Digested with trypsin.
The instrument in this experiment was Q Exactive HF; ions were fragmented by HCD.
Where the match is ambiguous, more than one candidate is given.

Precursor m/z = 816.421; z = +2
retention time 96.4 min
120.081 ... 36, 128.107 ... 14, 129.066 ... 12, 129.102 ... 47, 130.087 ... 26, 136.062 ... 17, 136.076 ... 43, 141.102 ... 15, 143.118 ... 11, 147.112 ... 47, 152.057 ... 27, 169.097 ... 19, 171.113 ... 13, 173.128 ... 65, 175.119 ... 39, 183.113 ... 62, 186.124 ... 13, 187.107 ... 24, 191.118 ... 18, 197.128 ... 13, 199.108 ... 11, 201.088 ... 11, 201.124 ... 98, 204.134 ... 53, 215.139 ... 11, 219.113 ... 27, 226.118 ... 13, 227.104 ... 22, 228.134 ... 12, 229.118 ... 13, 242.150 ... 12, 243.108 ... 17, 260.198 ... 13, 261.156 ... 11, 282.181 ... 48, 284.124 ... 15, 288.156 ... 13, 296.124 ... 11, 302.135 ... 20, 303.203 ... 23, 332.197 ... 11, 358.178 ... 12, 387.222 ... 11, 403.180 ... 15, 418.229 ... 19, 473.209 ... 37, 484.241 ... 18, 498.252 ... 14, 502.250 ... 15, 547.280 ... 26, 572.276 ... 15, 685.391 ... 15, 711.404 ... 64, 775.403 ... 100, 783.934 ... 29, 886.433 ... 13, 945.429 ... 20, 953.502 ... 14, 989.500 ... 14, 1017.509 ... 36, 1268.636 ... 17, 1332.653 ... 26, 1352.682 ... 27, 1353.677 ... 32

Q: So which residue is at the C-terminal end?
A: Lysine, i.e. K.

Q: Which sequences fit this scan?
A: VTVSDINQPM[+15.9949]LDVGK - 0.99

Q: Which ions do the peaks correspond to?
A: 147.112 y_1 +K, 204.134 y_2 +G, 303.203 y_3 +V, 418.229 y_4 +D, 775.403 y_7 +PM[+15.9949]L, 1017.509 y_9 +NQ, 1332.653 y_12 +SDI, 201.124 b_2 +VT, 387.222 b_4 +VS, 502.250 b_5 +D, 129.102 y_1-H2O, 130.087 y_1-NH3, 186.124 y_2-H2O, 187.107 y_2-NH3, 711.404 y_7-CH4SO, 886.433 y_8-NH3, 953.502 y_9-CH4SO, 183.113 b_2-H2O, 282.181 b_3-H2O, 484.241 b_5-H2O, 173.128 a_2, 226.118 int QP, 228.134 int IN, 229.118 int DI, 243.108 int NQ, 284.124 int VSD-H2O, 288.156 int TVS, 302.135 int VSD, 358.178 int PM[+15.9949]L, 403.180 int TVSD, 473.209 int PM[+15.9949]LD, 572.276 int PM[+15.9949]LDV